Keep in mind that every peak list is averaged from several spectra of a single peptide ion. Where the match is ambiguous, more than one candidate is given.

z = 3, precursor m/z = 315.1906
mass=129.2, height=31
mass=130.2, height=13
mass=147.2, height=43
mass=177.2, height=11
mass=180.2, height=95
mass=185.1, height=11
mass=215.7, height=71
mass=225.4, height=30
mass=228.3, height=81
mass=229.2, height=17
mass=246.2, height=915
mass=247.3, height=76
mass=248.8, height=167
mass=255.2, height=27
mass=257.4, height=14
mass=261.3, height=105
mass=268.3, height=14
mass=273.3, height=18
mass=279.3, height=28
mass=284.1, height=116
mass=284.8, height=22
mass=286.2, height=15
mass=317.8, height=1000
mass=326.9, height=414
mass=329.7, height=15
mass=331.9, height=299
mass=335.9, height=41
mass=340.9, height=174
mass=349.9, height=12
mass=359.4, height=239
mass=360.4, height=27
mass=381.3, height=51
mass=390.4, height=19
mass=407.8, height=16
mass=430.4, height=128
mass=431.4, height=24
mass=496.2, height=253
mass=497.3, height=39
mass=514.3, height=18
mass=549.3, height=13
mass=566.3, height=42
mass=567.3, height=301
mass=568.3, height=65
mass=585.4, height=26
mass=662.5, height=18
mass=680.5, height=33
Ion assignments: y1 +K = 147.2; y2 +V = 246.2; y3 +I = 359.4; y3++ = 180.2; y4 +A = 430.4; y4++ = 215.7; b5 = 585.4; y1-H2O = 129.2; y2-H2O = 228.3; b3-H2O = 381.3; b4-H2O = 496.2; b4-H2O++ = 248.8; b5-H2O = 567.3; b5-H2O++ = 284.1; b6-H2O = 680.5; b6-H2O++ = 340.9; y3 iso1 = 360.4; y4 iso1 = 431.4
Candidate: ERIDAIVK
Confidence: 99%
Chemical formula: C41H74N12O13; Theoretical neutral mass: 942.5498 Da; Share of listed intensity explained: 53%; Cleavages seen: 4 of 7; From protein: Probable 5-methyltetrahydropteroyltriglutamate--homocysteine methyltransferase (met26, Q9UT19); Stretches of unproven order: E1-D4

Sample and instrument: Material from Schizosaccharomyces pombe was analysed. Fragmentation method: CID. Fragments were measured at unit resolution, so match them within 0.5 m/z.